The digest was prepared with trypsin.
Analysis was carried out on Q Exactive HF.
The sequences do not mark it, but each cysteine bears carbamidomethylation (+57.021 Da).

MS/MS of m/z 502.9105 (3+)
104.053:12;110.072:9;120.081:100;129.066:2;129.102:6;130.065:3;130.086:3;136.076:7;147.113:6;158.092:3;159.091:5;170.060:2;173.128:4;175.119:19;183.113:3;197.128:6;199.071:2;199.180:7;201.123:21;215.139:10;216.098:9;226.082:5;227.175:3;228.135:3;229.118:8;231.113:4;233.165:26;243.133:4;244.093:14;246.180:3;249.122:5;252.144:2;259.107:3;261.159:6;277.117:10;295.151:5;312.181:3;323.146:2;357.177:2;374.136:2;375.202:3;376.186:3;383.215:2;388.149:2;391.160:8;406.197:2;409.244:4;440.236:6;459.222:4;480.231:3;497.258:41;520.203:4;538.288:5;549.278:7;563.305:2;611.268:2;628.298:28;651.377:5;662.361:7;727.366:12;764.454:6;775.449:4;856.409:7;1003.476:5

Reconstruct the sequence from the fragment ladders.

In neutral form, the 3+ precursor at m/z 502.9105 has a mass of 1505.710 Da.

Reading from the C-terminal end, the y series starts at water plus a proton (19.018):
y1 175.119: +156.101 = R
y2 312.181: +137.062 = H
y3 383.215: +71.034 = A
y4 440.236: +57.021 = G
y5 497.258: +57.022 = G
y6 628.298: +131.040 = M
y7 727.366: +99.068 = V
y8 856.409: +129.043 = E
y9 1003.476: +147.067 = F
Difference between MH+ and the last y ion: 503.24 = an unassigned stretch

b ions: N-terminus first, starting mass one proton (1.007):
b2 261.159: +260.152 = possibly F + L/I
b3 375.202: +114.043 = N

The complement of y 1003.476 lies 129.05 from b 375.202: E

Sequence with mass gaps: {260.152}NEFEVMGGAHR.

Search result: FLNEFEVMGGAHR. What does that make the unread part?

260.152 Da is FL, whose residues add up to 260.152.
Calculated mass 1505.709 Da; observed 1505.710 Da.

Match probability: 99%
Fragment ions: 104.053 [Imm-M] | 110.072 [Imm-H] | 120.081 [Imm-F] | 129.066 [internal-GA] | 158.092 [y(1)-NH3] | 175.119 [y(1)] | 201.123 [internal-EV-CO] | 216.098 [internal-NE-CO] | 226.082 [internal-NE-H2O] | 228.135 [internal-LN] | 229.118 [internal-EV] | 233.165 [a(2)] | 244.093 [internal-NE] | 249.122 [internal-EF-CO] | 259.107 [internal-EF-H2O] | 261.159 [b(2)] | 277.117 [internal-EF] | 295.151 [y(2)-NH3] | 312.181 [y(2)] | 323.146 [internal-GGAH] | 357.177 [internal-LNE] | 375.202 [b(3)] | 376.186 [internal-FEV] | 383.215 [y(3)] | 391.160 [internal-NEF] | 440.236 [y(4)] | 480.231 [y(5)-NH3] | 497.258 [y(5)] | 520.203 [internal-NEFE] | 611.268 [y(6)-NH3] | 628.298 [y(6)] | 727.366 [y(7)] | 856.409 [y(8)] | 1003.476 [y(9)]